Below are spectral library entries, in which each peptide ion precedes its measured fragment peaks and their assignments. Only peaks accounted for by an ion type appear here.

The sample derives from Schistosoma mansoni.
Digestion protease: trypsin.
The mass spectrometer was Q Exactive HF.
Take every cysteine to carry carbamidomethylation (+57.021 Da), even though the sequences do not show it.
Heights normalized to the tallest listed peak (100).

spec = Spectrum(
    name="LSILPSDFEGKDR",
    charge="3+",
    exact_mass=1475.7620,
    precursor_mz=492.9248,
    mass_to_charge=[102.055, 120.080, 173.128, 175.119, 201.123, 296.196, 300.118, 301.149, 447.190, 475.263, 525.747, 604.306, 751.368, 866.401, 935.410, 953.426, 1050.484],
    abundance=[7, 40, 67, 58, 50, 29, 15, 8, 11, 32, 12, 10, 21, 18, 16, 53, 100],
    label=["imm(E)", "imm(F)", "a2", "y1", "b2", "b3-H2O", "internal-PSD", "internal-GKD", "internal-PSDF", "y4", "y9^2", "y5", "y6", "y7", "y8-H2O", "y8", "y9"]
)
Reliability: 0.99

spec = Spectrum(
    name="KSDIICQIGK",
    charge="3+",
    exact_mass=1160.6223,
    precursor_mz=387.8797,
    mass_to_charge=[84.045, 84.081, 86.097, 88.039, 101.071, 129.102, 130.086, 133.043, 147.113, 204.134, 317.218, 331.161, 416.249, 428.250, 444.243, 557.332, 605.309],
    abundance=[23, 72, 100, 8, 7, 59, 30, 6, 37, 14, 7, 3, 3, 5, 10, 3, 7],
    label=["imm(Q-NH3)", "imm(K-NH3)", "imm(L/I)", "imm(D)", "imm(Q)", "y1-H2O", "y1-NH3", "imm(C(cam))", "y1", "y2", "y3", "b3", "a4", "y4-NH3", "b4", "b5", "y5"]
)
Reliability: 0.99

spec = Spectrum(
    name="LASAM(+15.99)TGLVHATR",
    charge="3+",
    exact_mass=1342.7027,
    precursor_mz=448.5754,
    mass_to_charge=[72.081, 74.061, 86.097, 110.071, 157.133, 158.092, 175.118, 185.128, 347.203, 484.262, 583.329, 753.432],
    abundance=[7, 3, 100, 7, 3, 2, 9, 2, 2, 4, 2, 2],
    label=["imm(V)", "imm(T)", "imm(L/I)", "imm(H)", "a2", "y1-NH3", "y1", "b2", "y3", "y4", "y5", "y7"]
)
Reliability: 0.99

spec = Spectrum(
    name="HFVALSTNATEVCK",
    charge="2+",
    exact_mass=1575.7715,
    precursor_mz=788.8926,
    mass_to_charge=[110.070, 120.081, 129.102, 147.113, 257.139, 285.134, 307.143, 366.192, 384.202, 406.211, 427.209, 455.239, 636.297, 1009.463, 1193.573, 1292.653, 1439.696],
    abundance=[67, 34, 7, 8, 68, 100, 17, 39, 15, 15, 7, 19, 13, 18, 43, 43, 14],
    label=["imm(H)", "imm(F)", "y1-H2O", "y1", "a2", "b2", "y2", "b3-H2O", "b3", "y3", "b8-NH3^2", "b4", "y5", "y9", "y11", "y12", "y13"]
)
Reliability: 0.99

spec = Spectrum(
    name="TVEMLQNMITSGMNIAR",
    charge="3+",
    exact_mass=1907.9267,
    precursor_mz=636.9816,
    mass_to_charge=[173.128, 175.119, 201.123, 242.149, 243.108, 246.090, 246.155, 261.090, 330.165, 356.191, 359.239, 360.159, 473.283, 556.278, 604.321, 661.344, 685.325, 702.351, 748.376, 816.391, 849.423, 947.434, 962.506],
    abundance=[33, 9, 14, 2, 5, 1, 2, 2, 8, 2, 1, 2, 9, 4, 6, 28, 2, 4, 40, 9, 100, 3, 32],
    label=["a2", "y1", "b2", "internal-LQ", "internal-QN", "internal-NM", "y2", "internal-EM", "b3", "internal-LQN", "y3", "internal-VEM", "y4", "b5-H2O", "y5", "y6", "b6-NH3", "b6", "y7", "b7", "y8", "b8", "y9"]
)
Reliability: 0.99